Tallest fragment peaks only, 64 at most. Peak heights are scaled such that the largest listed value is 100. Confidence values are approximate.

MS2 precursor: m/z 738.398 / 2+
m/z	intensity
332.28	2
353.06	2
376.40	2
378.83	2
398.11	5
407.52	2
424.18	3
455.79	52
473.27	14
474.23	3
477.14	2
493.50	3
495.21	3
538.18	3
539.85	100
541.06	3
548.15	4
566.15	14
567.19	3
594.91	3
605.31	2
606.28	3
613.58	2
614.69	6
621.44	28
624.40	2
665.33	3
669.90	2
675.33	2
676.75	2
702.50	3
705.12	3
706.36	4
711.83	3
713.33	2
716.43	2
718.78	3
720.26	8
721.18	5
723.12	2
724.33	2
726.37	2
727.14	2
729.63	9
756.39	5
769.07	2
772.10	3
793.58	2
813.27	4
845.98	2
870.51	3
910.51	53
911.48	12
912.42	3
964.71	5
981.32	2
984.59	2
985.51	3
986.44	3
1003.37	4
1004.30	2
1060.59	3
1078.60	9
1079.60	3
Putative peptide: SFYPAPGPWPK(tmt)
Reliability: confident, 99%
Mods: a TMT 6/10/11-plex tag on K11; Formula: C71[13C]4H103N14[15N]O16; Calculated monoisotopic mass: 1474.7812 Da; Intensity explained: 75%; Cleavages seen: 6 of 10; Source protein: Microtubule cross-linking factor 3 (MTCL3, Q5TF21); Order taken from the database: S1-F2, P6-G7, P8-W9, P10-K11
Ion assignments: y2 (473.27); y4 (756.39); y6 (910.51); y6²⁺ (455.79); y8 (1078.60); y8²⁺ (539.85); y9²⁺ (621.44); b3 (398.11); b4 (495.21); b5 (566.15); b7 (720.26); b9 (1003.37); y8-H2O (1060.59); b4-H2O (477.14); b5-H2O (548.15); a5 (538.18); prec-H2O²⁺ (729.63); y2 iso1 (474.23); b5 iso1 (567.19); y6 iso1 (911.48); b9 iso1 (1004.30); y8 iso1 (1079.60)

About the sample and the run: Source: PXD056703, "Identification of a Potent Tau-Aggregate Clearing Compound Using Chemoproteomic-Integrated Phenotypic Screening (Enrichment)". The sample originates from Homo sapiens. Proteolysis: trypsin. Mass spectrometer Orbitrap Fusion Lumos, fragmentation CID. Fragment m/z values are accurate only to about 0.5.